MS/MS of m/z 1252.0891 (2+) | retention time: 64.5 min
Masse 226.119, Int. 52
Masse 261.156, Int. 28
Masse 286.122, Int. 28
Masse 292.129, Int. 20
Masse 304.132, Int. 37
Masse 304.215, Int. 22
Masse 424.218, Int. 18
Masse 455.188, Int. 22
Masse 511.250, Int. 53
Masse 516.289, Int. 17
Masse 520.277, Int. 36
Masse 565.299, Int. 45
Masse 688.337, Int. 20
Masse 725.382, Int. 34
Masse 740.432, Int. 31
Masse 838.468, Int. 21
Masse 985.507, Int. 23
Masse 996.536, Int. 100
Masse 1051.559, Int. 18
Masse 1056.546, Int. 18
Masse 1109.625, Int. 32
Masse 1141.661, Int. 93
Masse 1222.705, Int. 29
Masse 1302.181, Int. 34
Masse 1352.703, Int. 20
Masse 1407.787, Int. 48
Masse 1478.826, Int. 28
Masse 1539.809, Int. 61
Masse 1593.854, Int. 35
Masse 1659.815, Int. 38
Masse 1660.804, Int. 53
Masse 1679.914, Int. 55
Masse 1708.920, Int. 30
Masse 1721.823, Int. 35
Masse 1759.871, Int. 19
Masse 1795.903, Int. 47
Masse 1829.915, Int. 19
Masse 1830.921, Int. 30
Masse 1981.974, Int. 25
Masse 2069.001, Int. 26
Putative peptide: MTAMSN[Deamidated]ASDN[Deamidated]AGQLIGTLTLSYNK
Assignment confidence: 95%
Modifications: deamidation on N6 and deamidation on N10; Chemical formula: C104H171N27O40S2; Calculated mass: 2502.1618 Da; Backbone bonds with an ion: 15 of 23; Protein match: ATP synthase gamma chain (atpG, P17253); Taxon: Synechocystis sp.; Neutral mass: 2502.164 Da; Order not fixed by the main ion series: M1-A3, N6-A7, S8-D9, G12-Q13, G16-T17, T19-L20, N23-K24
Peak identities:
996.536: y(9)
511.250: y(4)
1407.787: y(13)
1795.903: y(17)
304.132: b(3)
1593.854: y(15)
725.382: y(6)
1109.625: y(10)
1222.705: y(11)
286.122: b(3)-H2O
1478.826: y(14)
261.156: y(2)
2069.001: y(20)
1981.974: y(19)
838.468: y(7)
424.218: y(3)

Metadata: The sample was prepared from Synechocystis sp. PCC 6803 substr. GT-I. enzyme=trypsin. Run on Q Exactive HF, fragmented with HCD.